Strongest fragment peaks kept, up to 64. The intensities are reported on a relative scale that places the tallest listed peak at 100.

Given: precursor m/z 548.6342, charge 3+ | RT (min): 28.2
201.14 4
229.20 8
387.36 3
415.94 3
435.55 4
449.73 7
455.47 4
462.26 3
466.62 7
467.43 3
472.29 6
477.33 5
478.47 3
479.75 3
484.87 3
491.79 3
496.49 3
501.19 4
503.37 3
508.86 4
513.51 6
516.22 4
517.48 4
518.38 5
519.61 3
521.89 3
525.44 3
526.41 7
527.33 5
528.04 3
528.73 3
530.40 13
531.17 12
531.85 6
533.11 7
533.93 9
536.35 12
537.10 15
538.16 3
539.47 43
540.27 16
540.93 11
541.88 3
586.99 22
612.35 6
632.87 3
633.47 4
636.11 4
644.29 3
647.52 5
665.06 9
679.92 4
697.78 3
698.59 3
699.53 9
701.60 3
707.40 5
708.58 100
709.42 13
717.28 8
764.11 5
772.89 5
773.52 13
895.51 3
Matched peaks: 201.14: a2, 229.20: b2, 387.36: y7 2+, 472.29: b5, 530.40: y9 2+, 586.99: y10 2+, 665.06: y12 2+, 708.58: y13 2+, 773.52: y7
Interpretation: VESGVLTK(+57.02)PVEAETK
Confidence: 75%
Lower-ranked matches: VESGVLTKPVE(+57.02)AETK - 5%; VESGVLTKPVEAE(+57.02)TK - 5%
Too few site-determining ions to place the modification firmly.

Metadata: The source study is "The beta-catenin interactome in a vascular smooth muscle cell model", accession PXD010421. The biological source of the sample is Rattus norvegicus. The sample: strain: A10 (ATCC CRL-1476); material: aortic vascular smooth muscle cells; medium: high glucose DMEM with 10% fetal bovine serum; treatment: rabbit serum control pull-down; extract: immunoprecipitate eluate. Proteins were proteolysed with trypsin. MS/MS on LTQ Orbitrap Elite, fragmentation by CID. Expect fragment mass errors of up to 0.5 m/z.